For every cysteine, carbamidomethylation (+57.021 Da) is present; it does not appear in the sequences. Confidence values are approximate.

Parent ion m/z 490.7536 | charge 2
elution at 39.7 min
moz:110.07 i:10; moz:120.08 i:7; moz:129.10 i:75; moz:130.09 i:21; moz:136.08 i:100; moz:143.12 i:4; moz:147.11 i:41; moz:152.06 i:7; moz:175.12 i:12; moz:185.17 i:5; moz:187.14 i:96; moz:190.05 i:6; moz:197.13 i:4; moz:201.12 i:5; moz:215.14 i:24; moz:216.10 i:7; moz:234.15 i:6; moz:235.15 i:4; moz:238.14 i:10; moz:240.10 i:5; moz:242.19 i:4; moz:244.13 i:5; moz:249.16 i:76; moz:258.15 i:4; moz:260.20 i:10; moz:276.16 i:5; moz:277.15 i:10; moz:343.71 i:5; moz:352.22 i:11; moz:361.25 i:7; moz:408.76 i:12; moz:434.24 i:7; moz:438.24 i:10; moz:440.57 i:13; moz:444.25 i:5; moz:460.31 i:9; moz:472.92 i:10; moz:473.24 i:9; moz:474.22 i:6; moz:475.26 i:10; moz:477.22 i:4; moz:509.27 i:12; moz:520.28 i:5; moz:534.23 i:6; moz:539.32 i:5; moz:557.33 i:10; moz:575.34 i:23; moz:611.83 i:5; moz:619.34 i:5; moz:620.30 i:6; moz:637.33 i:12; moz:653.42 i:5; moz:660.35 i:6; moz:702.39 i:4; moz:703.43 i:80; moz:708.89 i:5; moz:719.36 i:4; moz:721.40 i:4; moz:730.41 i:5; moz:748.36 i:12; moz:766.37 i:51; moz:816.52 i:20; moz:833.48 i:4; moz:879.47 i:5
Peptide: TLEQAGFSK (confidence 99%)
Modified residues: none
Monoisotopic mass: 979.4975 Da
Precursor mass error: -4.9 ppm
Cleavages seen: 6 of 8
Source protein: Methyltransferase-like protein 7A (Tmt1a, G3IFM4)
Protein's organism: Cricetulus griseus
Neutral mass: 979.493 Da
Order taken from the database: T1-L2, G6-F7
Ion assignments:
  120.08 imm(F)
  129.10 y1-H2O
  130.09 y1-NH3
  147.11 y1
  187.14 a2
  197.13 b2-H2O
  215.14 b2
  234.15 y2
  438.24 y4
  509.27 y5
  620.30 y6-NH3
  637.33 y6
  748.36 y7-H2O
  766.37 y7
Probable co-eluting peptide: YLKDVTLK, 2+, precursor 490.29. Ions: y2 260.20, b2 277.15, y3 361.25, y4 460.31, y5 575.34, y6 703.43, y7 816.52

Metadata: Organism of origin: Cricetulus griseus. Conditions of this sample: strain: CHO-K1 (monoclonal antibody producing); material: cells; medium: SFM-II; treatment: 37 °C (no shift). The protease here was trypsin. Which instrument and fragmentation? Orbitrap Eclipse and HCD.